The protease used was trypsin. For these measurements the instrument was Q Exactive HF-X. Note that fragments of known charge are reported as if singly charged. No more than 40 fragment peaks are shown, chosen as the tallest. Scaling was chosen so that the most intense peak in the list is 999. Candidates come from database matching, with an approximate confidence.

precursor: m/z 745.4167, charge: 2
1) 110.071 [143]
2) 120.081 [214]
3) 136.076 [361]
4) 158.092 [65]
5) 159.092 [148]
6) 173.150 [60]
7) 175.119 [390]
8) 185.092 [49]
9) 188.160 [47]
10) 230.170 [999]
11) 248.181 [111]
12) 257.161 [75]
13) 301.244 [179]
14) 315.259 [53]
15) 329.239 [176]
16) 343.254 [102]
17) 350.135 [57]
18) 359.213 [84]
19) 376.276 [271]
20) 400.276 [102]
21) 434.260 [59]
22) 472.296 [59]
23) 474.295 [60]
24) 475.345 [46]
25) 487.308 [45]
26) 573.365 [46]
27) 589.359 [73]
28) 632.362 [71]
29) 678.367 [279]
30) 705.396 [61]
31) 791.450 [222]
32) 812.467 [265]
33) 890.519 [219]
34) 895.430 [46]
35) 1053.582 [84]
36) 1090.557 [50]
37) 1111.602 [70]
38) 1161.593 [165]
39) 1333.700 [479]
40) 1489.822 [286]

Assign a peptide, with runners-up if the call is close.
[TMT6plex]-VAYDLVYYVR - 99%

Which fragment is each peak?
* 175.119 = y1
* 812.467 = y6
* 1090.557 = y8
* 1161.593 = y9
* 329.239 = b1
* 400.276 = b2
* 678.367 = b4
* 791.450 = b5
* 890.519 = b6
* 1053.582 = b7
* 158.092 = y1-17
* 257.161 = y2-17
* 301.244 = a1
* 1489.822 = p
* 350.135 = internal AYD
* 136.076 = Imm-Y
* 230.170 = tag ion

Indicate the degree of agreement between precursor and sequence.
That is an error of +0.6 ppm, since the calculated m/z is 745.4163.

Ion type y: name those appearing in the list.
y1, y6, y8 and y9.